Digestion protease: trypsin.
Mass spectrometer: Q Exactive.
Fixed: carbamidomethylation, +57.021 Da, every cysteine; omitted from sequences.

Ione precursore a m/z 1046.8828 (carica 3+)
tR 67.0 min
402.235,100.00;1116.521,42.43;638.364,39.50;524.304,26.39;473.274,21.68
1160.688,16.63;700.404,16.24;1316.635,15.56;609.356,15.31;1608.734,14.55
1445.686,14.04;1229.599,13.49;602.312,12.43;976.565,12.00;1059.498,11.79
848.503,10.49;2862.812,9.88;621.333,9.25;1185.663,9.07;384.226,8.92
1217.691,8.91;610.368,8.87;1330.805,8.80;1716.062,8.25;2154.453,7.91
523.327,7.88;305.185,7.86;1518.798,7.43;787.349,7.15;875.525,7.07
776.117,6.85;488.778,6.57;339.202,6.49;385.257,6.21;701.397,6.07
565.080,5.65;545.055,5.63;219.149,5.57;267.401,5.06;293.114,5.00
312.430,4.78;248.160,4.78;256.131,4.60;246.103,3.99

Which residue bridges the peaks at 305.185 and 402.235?
Here the gap is 97.050, a match for proline (P) with its residue mass of 97.053.

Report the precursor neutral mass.
By the relation M = (m/z − 1.00728) × 3, M is 3137.627 Da.

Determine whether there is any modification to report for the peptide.
No modifications to list.

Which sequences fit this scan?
{"KGGAPNIPIQAIGLSLYESLGNDEVEAPGTK": "99%"}

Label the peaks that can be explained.
m/z 248.16: y2
m/z 256.13: internal PGT
m/z 293.11: internal YE
m/z 305.19: y3
m/z 339.20: internal PIQ
m/z 384.23: y4-H2O
m/z 402.24: y4
m/z 473.27: y5
m/z 488.78: b10²⁺
m/z 523.33: internal PIQAI
m/z 524.30: b11²⁺
m/z 602.31: y6
m/z 609.36: b13²⁺
m/z 610.37: a7
m/z 621.33: b7-NH3
m/z 638.36: b7
m/z 700.40: b15-H2O²⁺
m/z 848.50: b9
m/z 976.57: b10
m/z 1059.50: y10
m/z 1116.52: y11
m/z 1160.69: b12
m/z 1217.69: b13
m/z 1229.60: y12
m/z 1316.64: y13
m/z 1330.81: b14
m/z 1445.69: y14
m/z 1608.73: y15

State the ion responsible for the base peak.
At m/z 402.235 the ion is y4, which denotes the last 4 residues (PGTK), charge 1+.

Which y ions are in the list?
y2, y3, y4, y5, y6, y10, y11, y12, y13, y14 and y15.